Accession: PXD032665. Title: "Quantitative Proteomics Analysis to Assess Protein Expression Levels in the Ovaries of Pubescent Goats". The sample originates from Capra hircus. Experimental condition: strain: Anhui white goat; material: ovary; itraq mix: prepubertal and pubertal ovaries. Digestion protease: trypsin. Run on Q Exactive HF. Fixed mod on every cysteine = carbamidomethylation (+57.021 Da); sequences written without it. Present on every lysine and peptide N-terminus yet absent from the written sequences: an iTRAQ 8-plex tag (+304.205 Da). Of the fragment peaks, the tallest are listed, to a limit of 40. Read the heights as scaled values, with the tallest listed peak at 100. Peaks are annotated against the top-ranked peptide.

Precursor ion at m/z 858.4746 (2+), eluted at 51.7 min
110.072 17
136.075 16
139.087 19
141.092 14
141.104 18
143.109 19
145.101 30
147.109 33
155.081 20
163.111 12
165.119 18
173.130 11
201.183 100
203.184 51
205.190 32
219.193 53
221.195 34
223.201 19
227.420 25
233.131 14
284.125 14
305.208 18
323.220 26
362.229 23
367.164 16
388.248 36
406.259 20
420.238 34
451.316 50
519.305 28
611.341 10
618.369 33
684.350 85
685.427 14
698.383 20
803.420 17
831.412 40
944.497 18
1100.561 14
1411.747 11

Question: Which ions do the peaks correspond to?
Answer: 451.316: y1 +K | 406.259: b1 +T | 684.350: b3 +YD | 831.412: b4 +F | 944.497: b5 +L | 1100.561: b7-H2O | 803.420: a4 | 136.075: imm Y

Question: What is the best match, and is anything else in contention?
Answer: TYDFLSSFK [0.99]

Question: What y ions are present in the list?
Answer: y1.